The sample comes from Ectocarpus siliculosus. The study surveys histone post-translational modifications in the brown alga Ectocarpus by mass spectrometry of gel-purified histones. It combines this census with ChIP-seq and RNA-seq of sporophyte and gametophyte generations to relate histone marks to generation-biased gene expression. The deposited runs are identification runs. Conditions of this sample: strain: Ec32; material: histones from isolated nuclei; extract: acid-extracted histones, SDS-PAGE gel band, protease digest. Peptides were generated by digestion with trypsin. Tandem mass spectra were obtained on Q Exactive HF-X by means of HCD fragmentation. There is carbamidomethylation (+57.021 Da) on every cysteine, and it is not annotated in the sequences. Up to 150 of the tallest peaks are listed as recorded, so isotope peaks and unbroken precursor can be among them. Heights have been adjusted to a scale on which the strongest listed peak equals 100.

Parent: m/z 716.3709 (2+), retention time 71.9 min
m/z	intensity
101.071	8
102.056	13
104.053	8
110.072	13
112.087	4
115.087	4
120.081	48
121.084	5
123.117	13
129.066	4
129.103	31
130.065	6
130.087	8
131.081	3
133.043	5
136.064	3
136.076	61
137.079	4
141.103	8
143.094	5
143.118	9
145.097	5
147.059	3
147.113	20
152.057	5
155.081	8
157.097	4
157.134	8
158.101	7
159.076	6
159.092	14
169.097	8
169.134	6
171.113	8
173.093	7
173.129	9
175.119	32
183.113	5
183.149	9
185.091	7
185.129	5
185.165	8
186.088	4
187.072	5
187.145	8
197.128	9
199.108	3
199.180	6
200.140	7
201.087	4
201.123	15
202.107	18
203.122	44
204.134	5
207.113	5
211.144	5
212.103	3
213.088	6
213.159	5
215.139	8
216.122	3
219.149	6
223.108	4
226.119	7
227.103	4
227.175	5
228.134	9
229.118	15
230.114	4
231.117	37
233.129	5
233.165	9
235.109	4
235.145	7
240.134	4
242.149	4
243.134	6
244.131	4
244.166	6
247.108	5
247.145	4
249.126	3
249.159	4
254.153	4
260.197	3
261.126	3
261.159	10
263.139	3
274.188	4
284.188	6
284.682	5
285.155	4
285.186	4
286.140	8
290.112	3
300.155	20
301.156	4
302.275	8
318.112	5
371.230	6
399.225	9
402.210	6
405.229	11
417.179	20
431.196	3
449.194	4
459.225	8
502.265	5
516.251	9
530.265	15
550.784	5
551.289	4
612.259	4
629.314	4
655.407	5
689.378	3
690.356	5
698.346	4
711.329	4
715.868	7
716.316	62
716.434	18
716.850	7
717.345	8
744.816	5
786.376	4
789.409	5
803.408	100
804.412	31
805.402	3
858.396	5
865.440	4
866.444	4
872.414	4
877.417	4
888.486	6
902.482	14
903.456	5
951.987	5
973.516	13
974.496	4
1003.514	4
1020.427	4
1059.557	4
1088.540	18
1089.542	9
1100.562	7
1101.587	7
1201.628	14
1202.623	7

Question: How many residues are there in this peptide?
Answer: A total of 13 residues.

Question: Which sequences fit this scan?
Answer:
* MVIDAVPSVDMVR, 0.99

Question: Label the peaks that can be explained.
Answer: y1 at 175.119, y2 at 274.188, y3 at 405.229, y7 at 803.408, y7^2 at 402.210, y8 at 902.482, y9 at 973.516, y10 at 1088.540, y11 at 1201.628, b2 at 231.117, b4 at 459.225, b5 at 530.265, y7-17 at 786.376, a2 at 203.122, internal-DAV at 286.140, internal-IDA at 300.155, internal-VIDA at 399.225, imm M at 104.053, imm R-17 at 112.087, internal-IDA+i at 301.156, y7+i at 804.412, y10+i at 1089.542, y11+i at 1202.623

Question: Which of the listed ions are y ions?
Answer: y1, y2, y3, y7, y8, y9, y10 and y11.